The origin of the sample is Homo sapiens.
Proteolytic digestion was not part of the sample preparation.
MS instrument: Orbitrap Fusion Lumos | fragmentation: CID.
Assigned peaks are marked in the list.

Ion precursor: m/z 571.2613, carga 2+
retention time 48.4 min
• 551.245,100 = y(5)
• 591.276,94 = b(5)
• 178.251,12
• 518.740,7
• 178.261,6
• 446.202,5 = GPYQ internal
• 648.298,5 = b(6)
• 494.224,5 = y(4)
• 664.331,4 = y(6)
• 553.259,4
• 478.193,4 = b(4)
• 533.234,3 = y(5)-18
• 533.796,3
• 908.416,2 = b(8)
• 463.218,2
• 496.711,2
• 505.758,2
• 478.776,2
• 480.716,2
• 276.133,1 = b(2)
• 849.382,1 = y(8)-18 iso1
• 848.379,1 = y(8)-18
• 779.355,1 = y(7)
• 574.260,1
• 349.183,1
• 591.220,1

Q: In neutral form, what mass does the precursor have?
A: A neutral mass of 1140.508 Da follows from (m/z − 1.00728) × 2.

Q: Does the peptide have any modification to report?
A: No, none.

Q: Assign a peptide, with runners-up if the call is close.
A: FQSDIGPYQS
Estimated confidence: confident, 99%

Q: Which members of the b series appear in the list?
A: b2, b4, b5, b6 and b8.

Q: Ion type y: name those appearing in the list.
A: y4, y5, y6 and y7.

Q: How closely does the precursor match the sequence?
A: The computed m/z is 571.2617; the error is therefore -0.6 ppm.